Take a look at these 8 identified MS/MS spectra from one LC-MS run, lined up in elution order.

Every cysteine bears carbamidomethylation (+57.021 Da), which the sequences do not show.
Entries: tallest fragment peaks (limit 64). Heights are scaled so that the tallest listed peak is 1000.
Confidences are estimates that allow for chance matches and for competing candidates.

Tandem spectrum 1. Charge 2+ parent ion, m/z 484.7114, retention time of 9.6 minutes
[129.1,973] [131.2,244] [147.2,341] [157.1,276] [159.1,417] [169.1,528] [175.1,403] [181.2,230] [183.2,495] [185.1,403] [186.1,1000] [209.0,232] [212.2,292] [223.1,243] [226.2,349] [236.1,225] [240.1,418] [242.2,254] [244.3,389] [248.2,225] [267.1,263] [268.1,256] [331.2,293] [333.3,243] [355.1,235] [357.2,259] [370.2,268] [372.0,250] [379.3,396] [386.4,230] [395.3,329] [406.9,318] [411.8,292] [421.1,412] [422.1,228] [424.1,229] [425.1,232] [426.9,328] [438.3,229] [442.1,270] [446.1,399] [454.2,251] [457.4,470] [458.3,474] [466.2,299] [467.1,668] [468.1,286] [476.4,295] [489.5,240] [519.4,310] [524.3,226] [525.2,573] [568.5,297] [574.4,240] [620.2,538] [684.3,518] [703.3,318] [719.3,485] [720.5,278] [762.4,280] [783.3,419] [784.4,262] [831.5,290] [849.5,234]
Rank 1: GQVCEM[+15.9949]TK - 0.99
Ions assigned: {"147.2": "y1", "248.2": "y2", "395.3": "y3", "524.3": "y4", "684.3": "y5", "783.3": "y6", "186.1": "b2", "574.4": "b5", "129.1": "y1-H2O", "169.1": "b2-NH3", "703.3": "b6-H2O", "784.4": "y6 13C"}

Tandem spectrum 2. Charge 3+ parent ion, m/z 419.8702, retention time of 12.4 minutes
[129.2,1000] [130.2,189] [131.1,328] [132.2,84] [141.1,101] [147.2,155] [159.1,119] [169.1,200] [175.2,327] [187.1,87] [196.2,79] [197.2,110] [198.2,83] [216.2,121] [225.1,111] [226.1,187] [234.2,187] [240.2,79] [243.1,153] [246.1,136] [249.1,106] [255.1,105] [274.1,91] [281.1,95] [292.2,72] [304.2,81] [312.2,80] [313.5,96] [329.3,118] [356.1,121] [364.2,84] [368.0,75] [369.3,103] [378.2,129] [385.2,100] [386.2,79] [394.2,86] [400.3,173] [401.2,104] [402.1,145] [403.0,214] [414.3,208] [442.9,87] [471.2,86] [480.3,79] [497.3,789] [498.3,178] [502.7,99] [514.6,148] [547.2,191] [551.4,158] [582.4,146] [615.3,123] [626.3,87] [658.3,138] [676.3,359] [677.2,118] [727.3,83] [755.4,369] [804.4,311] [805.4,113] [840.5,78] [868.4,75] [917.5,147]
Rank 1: QGGMDGSKPAGPR - 0.99
Ions assigned: {"175.2": "y1", "329.3": "y3", "400.3": "y4", "497.3": "y5", "313.5": "y6^2", "385.2": "y8^2", "442.9": "y9^2", "243.1": "b3", "255.1": "y2-NH3", "312.2": "y3-NH3", "480.3": "y5-NH3", "169.1": "b2-NH3", "225.1": "b3-H2O", "226.1": "b3-NH3", "471.2": "b5-H2O", "840.5": "b9-H2O", "414.3": "prec-H2O^3", "498.3": "y5 13C"}

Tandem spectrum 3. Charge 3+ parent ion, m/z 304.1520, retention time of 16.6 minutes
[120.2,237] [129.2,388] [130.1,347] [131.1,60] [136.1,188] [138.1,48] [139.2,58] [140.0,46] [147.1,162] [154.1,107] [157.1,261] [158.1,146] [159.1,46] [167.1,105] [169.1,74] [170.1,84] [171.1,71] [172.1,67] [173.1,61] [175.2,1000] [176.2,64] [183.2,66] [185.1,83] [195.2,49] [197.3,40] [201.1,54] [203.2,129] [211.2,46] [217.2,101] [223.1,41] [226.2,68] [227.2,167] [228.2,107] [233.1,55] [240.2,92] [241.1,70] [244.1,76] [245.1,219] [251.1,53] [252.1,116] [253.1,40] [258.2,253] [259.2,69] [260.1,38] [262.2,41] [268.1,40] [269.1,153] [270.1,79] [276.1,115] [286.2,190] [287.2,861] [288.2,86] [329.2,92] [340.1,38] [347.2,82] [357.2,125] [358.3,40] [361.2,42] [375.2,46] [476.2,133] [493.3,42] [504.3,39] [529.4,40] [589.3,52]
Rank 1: QFVEMTR - 0.95
Ions assigned: {"175.2": "y1", "269.1": "y4^2", "375.2": "b3", "504.3": "b4", "157.1": "y1-H2O", "357.2": "b3-H2O", "347.2": "a3", "258.2": "b2-H2O or y2-H2O", "276.1": "y2 or b2", "120.2": "imm(F)"}

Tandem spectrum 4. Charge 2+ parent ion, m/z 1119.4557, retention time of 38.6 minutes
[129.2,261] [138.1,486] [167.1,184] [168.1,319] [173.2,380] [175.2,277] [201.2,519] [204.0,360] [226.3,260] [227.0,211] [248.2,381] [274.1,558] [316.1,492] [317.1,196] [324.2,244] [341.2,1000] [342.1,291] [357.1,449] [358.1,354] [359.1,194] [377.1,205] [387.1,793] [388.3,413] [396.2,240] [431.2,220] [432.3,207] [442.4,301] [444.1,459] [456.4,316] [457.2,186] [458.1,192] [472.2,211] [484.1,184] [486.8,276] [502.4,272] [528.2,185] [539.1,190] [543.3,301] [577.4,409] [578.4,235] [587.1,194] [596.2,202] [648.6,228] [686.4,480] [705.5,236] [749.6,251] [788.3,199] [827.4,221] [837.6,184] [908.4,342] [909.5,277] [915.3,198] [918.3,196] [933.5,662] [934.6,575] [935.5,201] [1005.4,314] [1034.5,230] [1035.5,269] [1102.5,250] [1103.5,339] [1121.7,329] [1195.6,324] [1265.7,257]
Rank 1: AEADDPQDMACTPSGDSLETK - 0.99
Ions assigned: {"248.2": "y2", "377.1": "y3", "577.4": "y5", "933.5": "y9", "1034.5": "y10", "1265.7": "y12", "201.2": "b2", "387.1": "b4", "502.4": "b5", "129.2": "y1-H2O", "484.1": "b5-H2O", "173.2": "a2"}

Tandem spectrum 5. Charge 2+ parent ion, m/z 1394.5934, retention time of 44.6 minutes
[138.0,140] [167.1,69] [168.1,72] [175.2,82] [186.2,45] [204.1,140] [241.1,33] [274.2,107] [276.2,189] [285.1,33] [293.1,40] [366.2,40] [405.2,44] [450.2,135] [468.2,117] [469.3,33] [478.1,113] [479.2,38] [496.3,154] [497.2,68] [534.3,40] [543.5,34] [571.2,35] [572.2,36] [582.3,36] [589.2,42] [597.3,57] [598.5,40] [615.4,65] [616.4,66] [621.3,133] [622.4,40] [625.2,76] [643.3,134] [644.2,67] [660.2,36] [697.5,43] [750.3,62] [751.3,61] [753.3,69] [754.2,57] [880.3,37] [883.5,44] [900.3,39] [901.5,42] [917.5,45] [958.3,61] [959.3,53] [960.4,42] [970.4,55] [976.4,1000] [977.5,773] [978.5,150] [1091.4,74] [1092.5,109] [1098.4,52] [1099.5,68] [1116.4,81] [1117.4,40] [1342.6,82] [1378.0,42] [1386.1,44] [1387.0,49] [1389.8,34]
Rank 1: EATGHFQESEPFSHIDPEESEETR - 0.99
Ions assigned: {"175.2": "y1", "276.2": "y2", "405.2": "y3", "534.3": "y4", "621.3": "y5", "750.3": "y6", "976.4": "y8", "1091.4": "y9", "901.5": "y15^2", "496.3": "b5", "643.3": "b6", "900.3": "b8", "1116.4": "b10", "285.1": "b3-NH3", "478.1": "b5-H2O", "625.2": "b6-H2O", "753.3": "b7-H2O", "883.5": "b8-NH3", "970.4": "b9-NH3", "1098.4": "b10-H2O", "1099.5": "b10-NH3", "1342.6": "b12-H2O", "274.2": "a3", "468.2": "a5", "615.4": "a6", "497.2": "b5 13C", "622.4": "y5 13C", "644.2": "b6 13C", "977.5": "y8 13C", "1117.4": "b10 13C"}

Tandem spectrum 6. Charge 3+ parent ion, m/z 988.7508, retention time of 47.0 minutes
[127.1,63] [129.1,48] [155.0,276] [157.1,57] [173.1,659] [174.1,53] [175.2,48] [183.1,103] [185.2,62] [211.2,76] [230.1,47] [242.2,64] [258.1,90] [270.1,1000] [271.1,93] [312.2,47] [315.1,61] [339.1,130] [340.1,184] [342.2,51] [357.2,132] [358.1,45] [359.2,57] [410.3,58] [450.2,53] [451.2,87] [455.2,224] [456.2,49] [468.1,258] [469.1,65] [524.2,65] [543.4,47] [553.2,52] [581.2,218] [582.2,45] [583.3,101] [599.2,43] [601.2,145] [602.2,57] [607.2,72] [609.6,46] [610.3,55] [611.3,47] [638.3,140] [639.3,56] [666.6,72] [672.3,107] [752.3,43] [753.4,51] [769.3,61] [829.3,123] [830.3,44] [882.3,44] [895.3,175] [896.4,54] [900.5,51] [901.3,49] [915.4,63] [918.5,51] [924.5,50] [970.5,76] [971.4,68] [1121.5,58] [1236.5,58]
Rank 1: NSHELGPCPEDGSDAPLEDSTADAAASPGP - 0.90
Ions assigned: {"173.1": "y2", "270.1": "y3", "357.2": "y4", "339.1": "b3", "468.1": "b4", "581.2": "b5", "638.3": "b6", "895.3": "b8", "1121.5": "b10", "1236.5": "b11", "155.0": "y2-H2O", "340.1": "y4-NH3", "450.2": "b4-H2O", "451.2": "b4-NH3", "358.1": "y4 13C", "469.1": "b4 13C", "582.2": "b5 13C", "639.3": "b6 13C", "896.4": "b8 13C"}

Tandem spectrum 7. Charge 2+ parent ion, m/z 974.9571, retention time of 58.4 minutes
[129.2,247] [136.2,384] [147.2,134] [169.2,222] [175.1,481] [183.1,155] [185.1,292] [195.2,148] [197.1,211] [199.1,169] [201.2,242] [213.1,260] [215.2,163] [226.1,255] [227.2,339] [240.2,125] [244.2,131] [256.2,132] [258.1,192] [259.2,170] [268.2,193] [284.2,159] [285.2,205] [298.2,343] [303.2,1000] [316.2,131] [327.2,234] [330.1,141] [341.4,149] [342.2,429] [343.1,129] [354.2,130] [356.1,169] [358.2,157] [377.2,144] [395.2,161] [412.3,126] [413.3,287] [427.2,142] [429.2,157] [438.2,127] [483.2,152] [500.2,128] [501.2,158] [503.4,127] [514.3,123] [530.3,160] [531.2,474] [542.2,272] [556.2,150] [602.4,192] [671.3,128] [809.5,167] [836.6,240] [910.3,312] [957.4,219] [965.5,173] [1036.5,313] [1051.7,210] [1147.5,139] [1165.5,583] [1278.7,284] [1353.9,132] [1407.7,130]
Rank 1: DPEAEEIEAEYAALDKR - 0.99
Ions assigned: {"175.1": "y1", "303.2": "y2", "531.2": "y4", "602.4": "y5", "836.6": "y7", "965.5": "y8", "483.2": "y8^2", "1036.5": "y9", "1165.5": "y10", "1278.7": "y11", "1407.7": "y12", "213.1": "b2", "342.2": "b3", "542.2": "b5", "671.3": "b6", "285.2": "y2-H2O", "1147.5": "y10-H2O", "395.2": "b4-H2O", "185.1": "a2", "514.3": "y4-NH3 or a5", "136.2": "imm(Y)"}

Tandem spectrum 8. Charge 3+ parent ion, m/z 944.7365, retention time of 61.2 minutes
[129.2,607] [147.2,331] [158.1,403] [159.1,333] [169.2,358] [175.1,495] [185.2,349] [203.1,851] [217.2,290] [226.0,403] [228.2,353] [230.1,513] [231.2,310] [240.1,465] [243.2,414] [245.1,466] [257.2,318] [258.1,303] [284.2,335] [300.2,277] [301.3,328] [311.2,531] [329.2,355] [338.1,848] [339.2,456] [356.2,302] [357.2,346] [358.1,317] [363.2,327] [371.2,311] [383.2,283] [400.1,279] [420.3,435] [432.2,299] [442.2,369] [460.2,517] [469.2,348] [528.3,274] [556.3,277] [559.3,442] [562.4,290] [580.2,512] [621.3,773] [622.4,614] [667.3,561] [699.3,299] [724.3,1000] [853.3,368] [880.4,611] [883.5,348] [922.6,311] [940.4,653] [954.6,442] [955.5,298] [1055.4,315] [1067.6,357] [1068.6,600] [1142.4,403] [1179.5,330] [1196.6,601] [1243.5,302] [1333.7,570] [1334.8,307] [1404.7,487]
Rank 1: MVTGAVASVLEDEATDTSDSEGSCGSEK - 0.99
Ions assigned: {"147.2": "y1", "363.2": "y3", "420.3": "y4", "580.2": "y5", "667.3": "y6", "724.3": "y7", "853.3": "y8", "940.4": "y9", "1055.4": "y10", "528.3": "y10^2", "1142.4": "y11", "1243.5": "y12", "460.2": "b5", "559.3": "b6", "371.2": "b4-H2O", "442.2": "b5-H2O", "699.3": "b8-H2O", "880.4": "b18-H2O^2", "203.1": "a2", "432.2": "a5"}

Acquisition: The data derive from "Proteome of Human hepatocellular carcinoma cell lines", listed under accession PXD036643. The material is from Homo sapiens. Conditions of this sample: run type: fraction series; strain: HCCLM3; material: cultured cells; health: hepatocellular carcinoma; medium: DMEM with 10% fetal bovine serum; extract: whole-cell lysate tryptic peptides, high-pH reversed-phase fractionated; fraction: 1. The proteins had been digested by trypsin. Run on Q Exactive HF, fragmented with HCD. Fragments were measured at unit resolution, so match them within 0.5 m/z.